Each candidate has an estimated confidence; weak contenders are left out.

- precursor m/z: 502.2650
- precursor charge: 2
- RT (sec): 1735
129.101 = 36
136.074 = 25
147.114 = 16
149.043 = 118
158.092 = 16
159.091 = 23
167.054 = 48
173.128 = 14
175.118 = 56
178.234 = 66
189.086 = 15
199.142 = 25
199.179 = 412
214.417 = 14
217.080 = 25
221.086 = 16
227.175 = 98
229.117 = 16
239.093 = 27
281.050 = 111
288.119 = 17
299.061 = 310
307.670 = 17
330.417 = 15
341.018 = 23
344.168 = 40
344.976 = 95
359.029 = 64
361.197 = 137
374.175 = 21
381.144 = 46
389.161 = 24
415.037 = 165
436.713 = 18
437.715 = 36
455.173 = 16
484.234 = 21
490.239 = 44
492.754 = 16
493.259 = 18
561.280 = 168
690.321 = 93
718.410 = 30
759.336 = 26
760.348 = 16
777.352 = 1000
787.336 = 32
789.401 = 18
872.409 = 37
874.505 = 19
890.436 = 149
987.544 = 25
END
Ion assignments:
y1: 175.118
y2: 361.197
y3: 490.239
y4: 561.280
y5: 690.321
y6: 777.352
y7: 890.436
b2: 227.175
y1-NH3: 158.092
y2-NH3: 344.168
y6-H2O: 759.336
y7-H2O++: 436.713
a2: 199.179
p-H2O++: 493.259
int. SE-CO: 189.086
int. SE: 217.080
int. SEA: 288.119
Imm-W: 159.091
Sequences that fit:
1. LLSEAEWR 0.99
Mods: none
Molecular formula: C45H70N12O14
Calculated monoisotopic mass: 1002.5134 Da
Precursor error: +2.0 ppm
Protein match: Uncharacterized protein (I4F81_011538, A0ACC3CFM5)
Protein positions: 37-44
Measured neutral mass: 1002.515 Da

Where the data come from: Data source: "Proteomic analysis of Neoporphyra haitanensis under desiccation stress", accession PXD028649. Species: Pyropia haitanensis. Sample details: material: thalli; treatment: desiccation to 5% relative water content. The digest was prepared with trypsin. Fragmentation by HCD; spectra measured on Orbitrap Fusion Lumos.